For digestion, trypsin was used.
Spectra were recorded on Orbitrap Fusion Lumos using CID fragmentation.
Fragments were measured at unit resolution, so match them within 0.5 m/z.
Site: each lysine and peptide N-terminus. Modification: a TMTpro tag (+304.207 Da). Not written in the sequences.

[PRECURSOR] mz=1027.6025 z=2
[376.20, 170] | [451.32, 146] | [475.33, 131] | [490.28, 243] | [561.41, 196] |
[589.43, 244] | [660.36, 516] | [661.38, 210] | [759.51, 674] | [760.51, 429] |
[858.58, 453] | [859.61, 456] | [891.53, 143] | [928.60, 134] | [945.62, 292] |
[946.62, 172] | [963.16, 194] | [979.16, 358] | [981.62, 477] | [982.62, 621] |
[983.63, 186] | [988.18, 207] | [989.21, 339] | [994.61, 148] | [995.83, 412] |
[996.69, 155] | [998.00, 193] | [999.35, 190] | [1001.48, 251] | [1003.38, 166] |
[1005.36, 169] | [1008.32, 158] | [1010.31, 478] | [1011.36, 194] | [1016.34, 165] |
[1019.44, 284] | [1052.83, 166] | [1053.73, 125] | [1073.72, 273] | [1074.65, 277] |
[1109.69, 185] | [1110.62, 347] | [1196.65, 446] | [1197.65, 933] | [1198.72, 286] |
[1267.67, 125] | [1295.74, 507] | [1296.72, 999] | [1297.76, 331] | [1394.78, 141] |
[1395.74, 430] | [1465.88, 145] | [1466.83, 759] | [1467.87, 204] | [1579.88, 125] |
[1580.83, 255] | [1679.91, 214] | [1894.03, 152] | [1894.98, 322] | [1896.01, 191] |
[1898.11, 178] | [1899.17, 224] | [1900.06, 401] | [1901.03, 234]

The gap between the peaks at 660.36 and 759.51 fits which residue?
That is a gap of 99.15, so it matches valine (V) (residue mass 99.07).

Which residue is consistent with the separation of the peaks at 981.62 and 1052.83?
Spacing 71.21 -> alanine (A), residue mass 71.04.

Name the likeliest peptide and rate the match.
#1 ANVAVVSGAPLQGQLVAR: 99%

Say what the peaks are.
b5 at 759.51, b4 at 660.36, y13 at 1295.74, y9 at 981.62, b6 at 858.58, y12 at 1196.65, b5 iso1 at 760.51, b7 at 945.62, b9 at 1073.72, b3 at 589.43, b2 at 490.28, b4 iso1 at 661.38, a3 at 561.41, y11 at 1109.69, b7 iso1 at 946.62, b1 at 376.20, y10 at 1052.83, y15 at 1465.88, y14 or b12-NH3 at 1394.78, b7-NH3 at 928.60, b14-NH3 at 1579.88, y10 iso1 at 1053.73